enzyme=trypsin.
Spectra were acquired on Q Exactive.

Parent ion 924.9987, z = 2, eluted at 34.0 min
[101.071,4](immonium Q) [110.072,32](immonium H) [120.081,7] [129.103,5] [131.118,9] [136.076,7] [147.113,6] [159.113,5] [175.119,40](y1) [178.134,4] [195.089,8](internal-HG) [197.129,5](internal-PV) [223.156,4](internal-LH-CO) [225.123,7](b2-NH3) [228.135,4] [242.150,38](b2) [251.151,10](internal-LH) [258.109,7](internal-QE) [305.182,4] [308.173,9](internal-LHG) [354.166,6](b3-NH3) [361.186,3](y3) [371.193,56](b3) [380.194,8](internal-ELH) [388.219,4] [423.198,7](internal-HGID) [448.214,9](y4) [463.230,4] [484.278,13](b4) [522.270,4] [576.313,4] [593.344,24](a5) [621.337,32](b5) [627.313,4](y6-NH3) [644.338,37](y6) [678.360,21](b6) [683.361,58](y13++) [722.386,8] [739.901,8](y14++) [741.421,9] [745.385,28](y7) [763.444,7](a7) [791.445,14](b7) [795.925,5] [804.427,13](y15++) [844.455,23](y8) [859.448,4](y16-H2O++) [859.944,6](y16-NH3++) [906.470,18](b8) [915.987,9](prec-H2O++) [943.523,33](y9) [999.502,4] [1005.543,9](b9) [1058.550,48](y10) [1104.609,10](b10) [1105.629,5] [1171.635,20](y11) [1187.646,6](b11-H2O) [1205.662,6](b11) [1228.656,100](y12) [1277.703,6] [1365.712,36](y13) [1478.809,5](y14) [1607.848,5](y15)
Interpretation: LQELHGIDVVTPVSADR (prob. 99%)
Molecular formula: C80H133N23O27; Cleavages seen: 13 of 16; Precursor neutral mass: 1847.983 Da